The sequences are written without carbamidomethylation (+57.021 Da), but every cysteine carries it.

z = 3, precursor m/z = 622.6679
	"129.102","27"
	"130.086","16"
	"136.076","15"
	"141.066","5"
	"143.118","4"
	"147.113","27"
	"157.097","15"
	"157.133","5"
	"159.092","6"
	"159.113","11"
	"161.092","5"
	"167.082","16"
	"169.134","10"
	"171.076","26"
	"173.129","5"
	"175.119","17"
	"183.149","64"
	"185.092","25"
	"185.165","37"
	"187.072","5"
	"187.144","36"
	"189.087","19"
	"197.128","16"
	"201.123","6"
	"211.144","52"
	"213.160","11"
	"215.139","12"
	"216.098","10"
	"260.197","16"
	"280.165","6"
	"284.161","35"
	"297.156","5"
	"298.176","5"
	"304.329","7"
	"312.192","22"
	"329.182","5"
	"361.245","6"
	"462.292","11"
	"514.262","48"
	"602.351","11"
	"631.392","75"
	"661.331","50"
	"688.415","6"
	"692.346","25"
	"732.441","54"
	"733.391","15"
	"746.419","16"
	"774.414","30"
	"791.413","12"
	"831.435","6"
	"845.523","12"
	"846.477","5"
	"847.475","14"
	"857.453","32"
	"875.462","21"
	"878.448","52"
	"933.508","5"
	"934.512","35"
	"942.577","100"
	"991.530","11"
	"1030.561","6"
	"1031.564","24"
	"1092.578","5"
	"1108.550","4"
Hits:
1. RIEDFITISVDDTTLK [0.99]
PTMs: none | Calculated monoisotopic mass: 1864.9782 Da | Mass error: +2.0 ppm | Matched intensity: 31% | Order not shown by the fragments: R1-D4
Peak annotations: {"129.102": "y1-H2O+", "130.086": "y1-NH3+", "147.113": "y1+", "260.197": "y2+", "361.245": "y3+", "462.292": "y4+", "514.262": "b4+", "661.331": "b5+", "692.346": "y6+", "746.419": "a6+", "774.414": "b6+", "791.413": "y7+", "857.453": "b7-H2O+", "875.462": "b7+", "878.448": "y8+", "991.530": "y9+", "1092.578": "y10+"}

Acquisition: Enzymatic digestion was performed using trypsin. Tandem mass spectra were obtained on Q Exactive.